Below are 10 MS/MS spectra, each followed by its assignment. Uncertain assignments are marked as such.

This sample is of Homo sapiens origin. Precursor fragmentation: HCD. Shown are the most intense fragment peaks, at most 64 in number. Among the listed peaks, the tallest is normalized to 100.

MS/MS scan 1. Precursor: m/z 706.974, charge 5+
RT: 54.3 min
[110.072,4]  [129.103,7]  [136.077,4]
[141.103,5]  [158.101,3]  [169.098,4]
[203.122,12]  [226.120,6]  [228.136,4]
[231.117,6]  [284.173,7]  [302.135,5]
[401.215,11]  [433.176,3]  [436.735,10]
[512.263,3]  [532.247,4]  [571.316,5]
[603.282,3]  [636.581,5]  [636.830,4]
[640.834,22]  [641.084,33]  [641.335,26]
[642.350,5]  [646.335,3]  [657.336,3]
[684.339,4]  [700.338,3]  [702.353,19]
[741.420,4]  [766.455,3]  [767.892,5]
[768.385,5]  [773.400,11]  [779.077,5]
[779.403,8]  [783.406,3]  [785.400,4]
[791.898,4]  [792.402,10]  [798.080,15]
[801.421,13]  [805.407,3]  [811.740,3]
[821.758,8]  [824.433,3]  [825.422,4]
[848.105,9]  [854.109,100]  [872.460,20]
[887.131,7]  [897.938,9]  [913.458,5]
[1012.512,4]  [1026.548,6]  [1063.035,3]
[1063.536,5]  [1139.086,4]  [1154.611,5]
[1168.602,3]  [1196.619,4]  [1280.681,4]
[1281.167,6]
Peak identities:
284.173,y_2 +HK
785.400,y_6
913.458,y_7 +Q
1026.548,y_8 +L
1154.611,y_9 +Q
646.335,y_10(2+) +H
791.898,y_13(2+) +YAG
897.938,y_15(2+) +PD
1012.512,y_17(2+) +TK
1063.035,y_18(2+) +T
779.077,y_20(3+) +PL
798.080,y_21(3+) +G
821.758,y_22(3+) +A
854.109,y_23(3+) +P
887.131,y_24(3+) +V
231.117,b_2 +MV
433.176,b_4 +SD
532.247,b_5 +V
702.353,b_7 +LG
801.421,b_8 +V
872.460,b_9 +A
129.103,y_1-H2O
684.339,b_7-H2O
783.406,b_8-H2O
203.122,a_2
141.103,int PA-CO
169.098,int PA
226.120,int PAG
228.136,int GVA
302.135,int VSD
110.072,Imm-H
136.077,Imm-Y
1063.536,y_18(2+)+i
Candidate peptides:
#1 MVSDVLGVAVPAGPLTTKPDYAGHQLQQIMEHK (prob. 0.99)
Modifications: none
Backbone bonds with an ion: 20 of 32

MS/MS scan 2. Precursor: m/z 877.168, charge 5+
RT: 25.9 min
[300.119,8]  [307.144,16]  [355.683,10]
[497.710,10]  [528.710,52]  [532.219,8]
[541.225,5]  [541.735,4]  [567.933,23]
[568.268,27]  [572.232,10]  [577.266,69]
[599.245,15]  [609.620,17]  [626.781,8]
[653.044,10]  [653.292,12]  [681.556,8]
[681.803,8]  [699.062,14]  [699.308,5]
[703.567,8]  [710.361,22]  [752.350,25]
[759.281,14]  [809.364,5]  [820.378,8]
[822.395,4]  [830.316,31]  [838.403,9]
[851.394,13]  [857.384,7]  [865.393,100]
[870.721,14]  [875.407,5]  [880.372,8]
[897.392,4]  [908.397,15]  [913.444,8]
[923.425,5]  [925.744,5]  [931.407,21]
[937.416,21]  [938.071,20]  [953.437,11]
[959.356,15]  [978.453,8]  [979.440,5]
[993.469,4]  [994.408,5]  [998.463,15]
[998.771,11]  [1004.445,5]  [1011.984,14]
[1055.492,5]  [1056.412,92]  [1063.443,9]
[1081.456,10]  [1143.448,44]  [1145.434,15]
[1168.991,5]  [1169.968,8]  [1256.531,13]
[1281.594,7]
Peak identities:
307.144,y_2 +C[Carbamidomethyl]K
599.245,y_4 +YE
759.281,y_5 +C[Carbamidomethyl]
830.316,y_6 +A
959.356,y_7 +E
1056.412,y_8 +P
528.710,y_8(2+)
1143.448,y_9 +S
572.232,y_9(2+)
1256.531,y_10 +L
937.416,b_27(3+)
978.453,b_9-NH3
820.378,b_16-H2O(2+)
Candidate peptides:
#1 RIGQGHC[Carbamidomethyl]VSGM[Oxidation]GMGRGNPEPPVSGEMDDNSLSPEAC[Carbamidomethyl]YEC[Carbamidomethyl]K (prob. 0.25)
#2 RIGQGHC[Carbamidomethyl]VSGMGM[Oxidation]GRGNPEPPVSGEMDDNSLSPEAC[Carbamidomethyl]YEC[Carbamidomethyl]K (prob. 0.20)
#3 RIGQGHC[Carbamidomethyl]VSGMGMGRGNPEPPVSGEM[Oxidation]DDNSLSPEAC[Carbamidomethyl]YEC[Carbamidomethyl]K (prob. 0.15)
The fragments leave the site open.

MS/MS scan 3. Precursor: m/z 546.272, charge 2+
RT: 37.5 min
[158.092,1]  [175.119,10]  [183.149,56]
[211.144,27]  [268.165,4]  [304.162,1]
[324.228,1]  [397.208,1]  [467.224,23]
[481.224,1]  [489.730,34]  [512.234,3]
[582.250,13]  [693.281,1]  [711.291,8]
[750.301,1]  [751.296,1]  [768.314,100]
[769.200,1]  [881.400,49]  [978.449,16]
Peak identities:
175.119,y_1 +R
304.162,y_2 +E
467.224,y_3 +Y
582.250,y_4 +D
711.291,y_5 +E
768.314,y_6 +G
881.400,y_7 +L
978.449,y_8 +P
489.730,y_8(2+)
211.144,b_2 +LP
324.228,b_3 +L
158.092,y_1-NH3
693.281,y_5-H2O
750.301,y_6-H2O
183.149,a_2
268.165,int PLG
397.208,int PLGE
512.234,int PLGED
Candidate peptides:
#1 LPLGEDYER (prob. 0.99)
Modifications: none
Backbone bonds with an ion: 8 of 8

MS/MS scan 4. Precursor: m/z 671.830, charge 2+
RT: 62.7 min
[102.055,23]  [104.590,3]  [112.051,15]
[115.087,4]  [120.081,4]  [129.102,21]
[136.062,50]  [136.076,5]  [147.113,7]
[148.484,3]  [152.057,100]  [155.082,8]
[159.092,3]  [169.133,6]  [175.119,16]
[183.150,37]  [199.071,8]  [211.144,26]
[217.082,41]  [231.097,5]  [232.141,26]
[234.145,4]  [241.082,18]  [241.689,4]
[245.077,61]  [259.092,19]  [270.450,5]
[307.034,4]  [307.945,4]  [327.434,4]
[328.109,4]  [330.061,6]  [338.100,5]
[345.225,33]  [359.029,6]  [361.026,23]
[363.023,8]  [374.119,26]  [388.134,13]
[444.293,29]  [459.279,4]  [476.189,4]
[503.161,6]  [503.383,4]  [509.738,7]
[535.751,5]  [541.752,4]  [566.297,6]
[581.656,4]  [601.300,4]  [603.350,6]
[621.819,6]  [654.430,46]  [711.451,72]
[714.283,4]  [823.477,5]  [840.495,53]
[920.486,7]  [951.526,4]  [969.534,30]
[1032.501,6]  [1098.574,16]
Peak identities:
175.119,y_1 +R
232.141,y_2 +G
345.225,y_3 +L
444.293,y_4 +V
654.430,y_6 +PI
711.451,y_7 +G
840.495,y_8 +E
969.534,y_9 +E
1098.574,y_10 +E
245.077,b_2 +DE
374.119,b_3 +E
503.161,b_4 +E
951.526,y_9-H2O
217.082,a_2
155.082,int GP
183.150,int PI-CO
211.144,int PI
231.097,int EE-CO
241.082,int EE-H2O
259.092,int EE
388.134,int EEE
102.055,Imm-E
Candidate peptides:
#1 DEEEEGPIVLGR (prob. 0.99)
Modifications: none
Backbone bonds with an ion: 9 of 11

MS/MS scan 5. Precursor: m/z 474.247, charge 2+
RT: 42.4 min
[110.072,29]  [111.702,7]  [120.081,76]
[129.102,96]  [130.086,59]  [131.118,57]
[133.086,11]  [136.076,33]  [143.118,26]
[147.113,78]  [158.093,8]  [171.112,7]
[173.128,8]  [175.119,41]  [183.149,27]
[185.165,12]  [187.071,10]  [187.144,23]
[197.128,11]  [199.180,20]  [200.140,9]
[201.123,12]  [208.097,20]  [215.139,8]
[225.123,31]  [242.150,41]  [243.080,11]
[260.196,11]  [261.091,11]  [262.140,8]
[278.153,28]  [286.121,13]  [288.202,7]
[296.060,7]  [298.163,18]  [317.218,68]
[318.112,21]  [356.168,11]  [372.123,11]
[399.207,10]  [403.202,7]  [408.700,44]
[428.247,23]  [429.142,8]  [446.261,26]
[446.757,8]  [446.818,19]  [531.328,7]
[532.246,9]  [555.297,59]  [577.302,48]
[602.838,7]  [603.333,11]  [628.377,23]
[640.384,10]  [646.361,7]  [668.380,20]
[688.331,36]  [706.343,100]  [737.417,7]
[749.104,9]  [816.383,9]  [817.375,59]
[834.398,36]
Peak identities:
147.113,y_1 +K
260.196,y_2 +L
317.218,y_3 +G
446.261,y_4 +E
577.302,y_5 +M
706.343,y_6 +E
834.398,y_7 +Q
242.150,b_2 +IQ
129.102,y_1-H2O
130.086,y_1-NH3
428.247,y_4-H2O
688.331,y_6-H2O
817.375,y_7-NH3
408.700,y_7-H2O(2+)
225.123,b_2-NH3
143.118,int GL-CO
171.112,int GL
187.071,int EG
243.080,int EM-H2O
261.091,int EM
318.112,int MEG
Candidate peptides:
#1 IQEMEGLK (prob. 0.99)
Modifications: none
Backbone bonds with an ion: 7 of 7

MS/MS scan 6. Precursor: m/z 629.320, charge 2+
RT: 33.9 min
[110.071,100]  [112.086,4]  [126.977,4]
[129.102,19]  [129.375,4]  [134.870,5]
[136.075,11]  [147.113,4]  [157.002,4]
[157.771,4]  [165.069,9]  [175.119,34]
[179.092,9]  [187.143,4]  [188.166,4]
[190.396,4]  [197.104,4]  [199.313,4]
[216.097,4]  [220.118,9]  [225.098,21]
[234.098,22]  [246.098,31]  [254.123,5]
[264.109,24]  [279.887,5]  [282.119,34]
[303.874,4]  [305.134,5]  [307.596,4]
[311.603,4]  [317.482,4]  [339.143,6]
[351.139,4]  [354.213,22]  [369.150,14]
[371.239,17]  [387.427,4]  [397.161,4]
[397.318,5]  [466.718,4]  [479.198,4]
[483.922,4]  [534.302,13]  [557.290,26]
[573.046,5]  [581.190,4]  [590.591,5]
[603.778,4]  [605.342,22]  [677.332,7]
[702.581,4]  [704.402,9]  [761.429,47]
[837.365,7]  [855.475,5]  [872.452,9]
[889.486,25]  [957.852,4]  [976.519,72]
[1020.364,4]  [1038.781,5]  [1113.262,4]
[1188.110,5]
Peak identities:
175.119,y_1 +R
371.239,y_3 +PV
534.302,y_4 +Y
605.342,y_5 +A
704.402,y_6 +V
761.429,y_7 +G
889.486,y_8 +Q
976.519,y_9 +S
557.290,y_10(2+) +H
282.119,b_3 +GSH
369.150,b_4 +S
354.213,y_3-NH3
872.452,y_8-NH3
264.109,b_3-H2O
351.139,b_4-H2O
479.198,b_5-H2O
254.123,a_3
197.104,int SH-CO
216.097,int SQ
225.098,int SH
110.071,Imm-H
112.086,Imm-R-NH3
136.075,Imm-Y
Candidate peptides:
#1 GSHSQGVAYPVR (prob. 0.99)
Modifications: none
Backbone bonds with an ion: 9 of 11

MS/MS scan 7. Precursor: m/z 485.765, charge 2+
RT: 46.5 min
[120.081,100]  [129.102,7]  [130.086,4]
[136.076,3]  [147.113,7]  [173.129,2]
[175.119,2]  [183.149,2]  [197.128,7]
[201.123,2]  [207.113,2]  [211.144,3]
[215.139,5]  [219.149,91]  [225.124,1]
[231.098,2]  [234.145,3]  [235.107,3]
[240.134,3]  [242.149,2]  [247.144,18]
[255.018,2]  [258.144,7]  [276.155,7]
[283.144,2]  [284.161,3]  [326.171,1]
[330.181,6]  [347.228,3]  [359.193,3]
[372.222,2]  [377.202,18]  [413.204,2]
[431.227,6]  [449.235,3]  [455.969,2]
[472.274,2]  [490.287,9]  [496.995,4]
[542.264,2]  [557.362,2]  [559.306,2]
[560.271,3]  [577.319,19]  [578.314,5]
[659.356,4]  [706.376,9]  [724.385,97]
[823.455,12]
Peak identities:
147.113,y_1 +K
276.155,y_2 +E
377.202,y_3 +T
490.287,y_4 +L
577.319,y_5 +S
724.385,y_6 +F
823.455,y_7 +V
247.144,b_2 +FV
129.102,y_1-H2O
130.086,y_1-NH3
258.144,y_2-H2O
359.193,y_3-H2O
472.274,y_4-H2O
559.306,y_5-H2O
706.376,y_6-H2O
219.149,a_2
173.129,int SL-CO
197.128,int LT-H2O
201.123,int SL
207.113,int FS-CO
215.139,int LT
231.098,int TE
235.107,int FS
120.081,Imm-F
Candidate peptides:
#1 FVFSLTEK (prob. 0.99)
Modifications: none
Backbone bonds with an ion: 7 of 7

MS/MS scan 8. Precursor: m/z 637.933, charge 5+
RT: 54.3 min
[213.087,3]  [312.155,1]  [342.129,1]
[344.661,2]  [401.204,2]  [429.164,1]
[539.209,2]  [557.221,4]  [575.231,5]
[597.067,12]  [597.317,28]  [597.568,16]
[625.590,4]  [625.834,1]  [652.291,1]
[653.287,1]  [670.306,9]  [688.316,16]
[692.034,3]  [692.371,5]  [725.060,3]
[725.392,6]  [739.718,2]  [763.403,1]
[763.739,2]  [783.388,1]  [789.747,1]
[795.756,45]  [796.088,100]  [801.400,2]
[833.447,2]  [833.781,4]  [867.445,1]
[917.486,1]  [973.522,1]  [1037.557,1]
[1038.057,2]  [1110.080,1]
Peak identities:
867.445,y_15(2+)
973.522,y_17(2+) +IV
1037.557,y_19(2+) +GA
692.034,y_19(3+)
725.060,y_20(3+) +V
763.403,y_21(3+) +D
795.756,y_22(3+) +P
833.447,y_23(3+) +L
575.231,b_5
688.316,b_6 +L
801.400,b_7 +L
213.087,b_2-H2O
342.129,b_3-H2O
429.164,b_4-H2O
557.221,b_5-H2O
670.306,b_6-H2O
783.388,b_7-H2O
312.155,int PDV
692.371,y_19(3+)+i
725.392,y_20(3+)+i
763.739,y_21(3+)+i
796.088,y_22(3+)+i
833.781,y_23(3+)+i
1038.057,y_19(2+)+i
Candidate peptides:
#1 ETESQLLPDVGAIVTC[Carbamidomethyl]KVSSINSRFAKVH (prob. 0.90)
Modifications: carbamidomethylation on C16
Backbone bonds with an ion: 8 of 28

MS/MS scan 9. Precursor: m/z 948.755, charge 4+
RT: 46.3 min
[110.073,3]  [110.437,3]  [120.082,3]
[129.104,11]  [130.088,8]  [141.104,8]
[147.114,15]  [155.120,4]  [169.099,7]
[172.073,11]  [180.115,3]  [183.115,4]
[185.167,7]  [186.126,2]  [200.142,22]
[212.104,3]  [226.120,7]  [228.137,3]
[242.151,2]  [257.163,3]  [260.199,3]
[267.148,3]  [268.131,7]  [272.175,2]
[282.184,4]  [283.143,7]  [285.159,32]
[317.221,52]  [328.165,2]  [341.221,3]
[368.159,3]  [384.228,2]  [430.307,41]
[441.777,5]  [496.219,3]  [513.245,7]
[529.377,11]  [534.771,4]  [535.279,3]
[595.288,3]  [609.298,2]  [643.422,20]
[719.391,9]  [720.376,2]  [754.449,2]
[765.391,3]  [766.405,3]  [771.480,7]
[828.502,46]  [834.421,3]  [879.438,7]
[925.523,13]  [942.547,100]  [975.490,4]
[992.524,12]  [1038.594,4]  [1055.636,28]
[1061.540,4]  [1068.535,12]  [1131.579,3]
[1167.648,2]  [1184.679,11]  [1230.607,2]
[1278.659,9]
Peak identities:
147.114,y_1 +K
260.199,y_2 +L
317.221,y_3 +G
430.307,y_4 +I
529.377,y_5 +V
643.422,y_6 +N
771.480,y_7 +Q
828.502,y_8 +G
942.547,y_9 +N
1055.636,y_10 +I
1184.679,y_11 +E
228.137,b_2 +[Acetyl]-GK
341.221,b_3 +I
129.104,y_1-H2O
130.088,y_1-NH3
754.449,y_7-NH3
925.523,y_9-NH3
1167.648,y_11-NH3
200.142,a_2
172.073,int NG
285.159,int NGL
368.159,int TEH
384.228,int NVIG
110.073,Imm-H
Candidate peptides:
#1 [Acetyl]-GKITSIVKDSSAARNGLLTEHNIC[Carbamidomethyl]EINGQNVIGLK (prob. 0.90)
Modifications: acetylation on the N-terminus and carbamidomethylation on C24
Backbone bonds with an ion: 13 of 34

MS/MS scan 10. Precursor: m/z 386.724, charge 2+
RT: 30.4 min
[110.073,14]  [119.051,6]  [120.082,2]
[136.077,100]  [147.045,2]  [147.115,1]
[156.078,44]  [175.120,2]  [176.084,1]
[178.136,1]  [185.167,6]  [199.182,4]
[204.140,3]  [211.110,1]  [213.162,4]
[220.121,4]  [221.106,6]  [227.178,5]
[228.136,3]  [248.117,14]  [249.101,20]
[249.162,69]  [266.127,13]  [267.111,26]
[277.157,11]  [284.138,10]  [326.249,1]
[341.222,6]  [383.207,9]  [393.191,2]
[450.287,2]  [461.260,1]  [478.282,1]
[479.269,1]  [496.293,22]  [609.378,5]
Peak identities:
156.078,y_1 +H
284.138,y_2 +Q
383.207,y_3 +V
496.293,y_4 +L
609.378,y_5 +L
277.157,b_2 +YL
266.127,y_2-H2O
267.111,y_2-NH3
478.282,y_4-H2O
479.269,y_4-NH3
249.162,a_2
185.167,int LV-CO
199.182,int LL-CO
213.162,int LV
227.178,int LL
228.136,int VQ
326.249,int LLV
341.222,int LVQ
110.073,Imm-H
136.077,Imm-Y
Candidate peptides:
#1 YLLVQH (prob. 0.99)
Modifications: none
Backbone bonds with an ion: 5 of 5